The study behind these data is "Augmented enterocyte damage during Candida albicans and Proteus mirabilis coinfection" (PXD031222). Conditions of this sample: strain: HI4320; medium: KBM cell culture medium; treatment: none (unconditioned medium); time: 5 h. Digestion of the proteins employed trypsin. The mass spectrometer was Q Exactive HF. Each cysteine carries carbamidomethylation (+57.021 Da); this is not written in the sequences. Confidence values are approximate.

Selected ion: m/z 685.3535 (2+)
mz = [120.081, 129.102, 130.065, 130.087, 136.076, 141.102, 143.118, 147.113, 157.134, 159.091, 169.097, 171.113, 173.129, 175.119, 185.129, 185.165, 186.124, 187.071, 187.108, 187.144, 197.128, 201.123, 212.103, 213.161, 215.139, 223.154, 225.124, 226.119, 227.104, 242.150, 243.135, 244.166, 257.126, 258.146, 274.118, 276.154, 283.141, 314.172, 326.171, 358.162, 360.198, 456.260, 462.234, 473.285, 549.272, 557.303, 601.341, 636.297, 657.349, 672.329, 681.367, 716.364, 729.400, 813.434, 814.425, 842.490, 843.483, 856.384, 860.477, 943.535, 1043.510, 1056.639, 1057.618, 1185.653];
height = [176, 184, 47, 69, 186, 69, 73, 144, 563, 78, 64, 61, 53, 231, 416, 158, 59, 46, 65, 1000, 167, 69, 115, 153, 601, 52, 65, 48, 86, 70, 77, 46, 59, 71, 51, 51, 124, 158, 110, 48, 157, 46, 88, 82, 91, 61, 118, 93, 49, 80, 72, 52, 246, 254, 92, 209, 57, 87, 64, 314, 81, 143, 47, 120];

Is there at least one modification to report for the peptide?
Modifications to report: none.

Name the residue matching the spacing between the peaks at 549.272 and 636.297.
That is a gap of 87.025, so it matches serine (S) (residue mass 87.032).

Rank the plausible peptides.
TLVSLGYSSWEK (0.99)

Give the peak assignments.
129.102 -> y1-H2O | 130.087 -> y1-NH3 | 136.076 -> imm Y | 147.113 -> y1 | 159.091 -> imm W | 187.144 -> a2 | 197.128 -> b2-H2O | 215.139 -> b2 | 258.146 -> y2-H2O | 276.154 -> y2 | 462.234 -> y3 | 549.272 -> y4 | 636.297 -> y5 | 856.384 -> y7
Likely also present: AIELTLQQLGQR/2 at m/z 685.39, with 175.119 -> y1 | 185.129 -> b2 | 314.172 -> b3 | 360.198 -> y3 | 473.285 -> y4 | 601.341 -> y5 | 729.400 -> y6 | 842.490 -> y7 | 943.535 -> y8 | 1185.653 -> y10